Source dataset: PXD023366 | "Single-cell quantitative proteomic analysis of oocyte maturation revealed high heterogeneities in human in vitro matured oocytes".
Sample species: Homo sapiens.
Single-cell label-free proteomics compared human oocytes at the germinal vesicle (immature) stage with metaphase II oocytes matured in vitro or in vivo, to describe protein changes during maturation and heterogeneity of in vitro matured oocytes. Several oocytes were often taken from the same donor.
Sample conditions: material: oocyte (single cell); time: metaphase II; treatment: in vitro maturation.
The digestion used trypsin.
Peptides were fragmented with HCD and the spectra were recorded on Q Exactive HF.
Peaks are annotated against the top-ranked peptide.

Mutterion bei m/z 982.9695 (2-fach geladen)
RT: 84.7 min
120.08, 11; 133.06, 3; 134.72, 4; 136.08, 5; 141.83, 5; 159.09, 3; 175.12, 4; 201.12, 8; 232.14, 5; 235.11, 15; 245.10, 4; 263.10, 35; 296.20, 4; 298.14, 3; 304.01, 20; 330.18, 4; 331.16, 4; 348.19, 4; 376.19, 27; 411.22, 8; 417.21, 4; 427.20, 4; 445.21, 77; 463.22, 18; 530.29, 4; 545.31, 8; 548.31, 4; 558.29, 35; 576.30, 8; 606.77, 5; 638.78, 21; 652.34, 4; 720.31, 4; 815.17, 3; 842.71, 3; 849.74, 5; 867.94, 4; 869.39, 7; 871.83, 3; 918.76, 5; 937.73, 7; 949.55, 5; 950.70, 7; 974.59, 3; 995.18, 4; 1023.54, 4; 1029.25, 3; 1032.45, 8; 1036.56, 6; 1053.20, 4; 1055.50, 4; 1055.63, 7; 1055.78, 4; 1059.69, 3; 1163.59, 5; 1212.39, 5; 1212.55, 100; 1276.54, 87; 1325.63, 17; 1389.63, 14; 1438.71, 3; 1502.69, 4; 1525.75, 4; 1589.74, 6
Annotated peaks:
m/z 1212.55: y11-CH4SO
m/z 1276.54: y11
m/z 445.21: b4-H2O
m/z 263.10: b2
m/z 558.29: b5-H2O
m/z 376.19: b3
m/z 638.78: y11^2
m/z 463.22: b4
m/z 1325.63: y12-CH4SO
m/z 235.11: a2
m/z 1389.63: y12
m/z 120.08: F immonium
m/z 576.30: b5
m/z 201.12: internal IS
m/z 1032.45: y9
m/z 869.39: y8
m/z 1589.74: y14
m/z 232.14: y2
m/z 136.08: Y immonium
m/z 606.77: y11-CH4SO^2
m/z 245.10: b2-H2O
m/z 1525.75: y14-CH4SO
m/z 348.19: a3
m/z 548.31: a5
m/z 175.12: y1
m/z 331.16: internal SSVG
m/z 652.34: y6
m/z 1438.71: y13-CH4SO
Leading candidate: DFISIIPM(+15.99)YGC(+57.02)FSSVGR
Certainty: 0.99
Competing matches: none
Modifications: oxidation on M8 and carbamidomethylation on C11; Calculated mass: 1963.9172 Da; Precursor error: +3.7 ppm; Intensity explained: 75%; Bonds covered: 10 of 16; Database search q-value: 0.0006; Source protein: Astacin-like metalloendopeptidase (ASTL, Q6HA08); Organism: Homo sapiens; Measured neutral mass: 1963.924 Da